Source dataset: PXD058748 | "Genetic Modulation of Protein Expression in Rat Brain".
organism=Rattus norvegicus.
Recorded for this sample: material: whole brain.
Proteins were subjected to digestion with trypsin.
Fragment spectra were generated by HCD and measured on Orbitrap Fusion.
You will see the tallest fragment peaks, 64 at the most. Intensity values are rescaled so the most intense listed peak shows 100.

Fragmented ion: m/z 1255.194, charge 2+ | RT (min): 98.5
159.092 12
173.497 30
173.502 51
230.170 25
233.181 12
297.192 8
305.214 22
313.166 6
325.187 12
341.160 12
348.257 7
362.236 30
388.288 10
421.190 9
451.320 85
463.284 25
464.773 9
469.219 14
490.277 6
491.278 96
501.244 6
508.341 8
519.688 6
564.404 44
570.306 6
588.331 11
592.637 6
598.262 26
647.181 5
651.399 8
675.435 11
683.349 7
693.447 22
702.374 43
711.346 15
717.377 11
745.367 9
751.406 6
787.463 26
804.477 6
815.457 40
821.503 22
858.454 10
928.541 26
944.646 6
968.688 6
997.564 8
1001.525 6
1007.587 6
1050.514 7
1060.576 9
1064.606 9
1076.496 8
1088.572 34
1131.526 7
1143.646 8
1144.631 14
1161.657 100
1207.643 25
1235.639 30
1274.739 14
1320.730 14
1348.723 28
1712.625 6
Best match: [TMTpro]-GEPGGILC[Carbamidomethyl]FLPGWQEIK[TMTpro]
Match confidence: confident
Theoretical neutral mass: 2508.3696 Da; Intensity explained: 75%; Cleavages seen: 15 of 16; Source protein: ATP-dependent RNA helicase DHX30 (Dhx30, Q5BJS0); Neutral mass: 2508.373 Da; Residues the ladder does not order: none
Interpreted peaks: imm(W) 159.092, intact tag 305.214, internal-PGGI 325.187, internal-PGW 341.160, b1 362.236, internal-LC[Carbamidomethyl]F 421.190, y1 451.320, a2 463.284, internal-PGWQ 469.219, b2 491.278, y2 564.404, b3 588.331, internal-PGWQE 598.262, y3-H2O 675.435, y3 693.447, b5 702.374, internal-PGWQEI 711.346, a6 787.463, y4-NH3 804.477, b6 815.457, y4 821.503, b7 928.541, y5 1007.587, a8 1060.576, y6 1064.606, b8 1088.572, y7-H2O 1143.646, y7-NH3 1144.631, y7 1161.657, a9 1207.643, b9 1235.639, y8 1274.739, a10 1320.730, b10 1348.723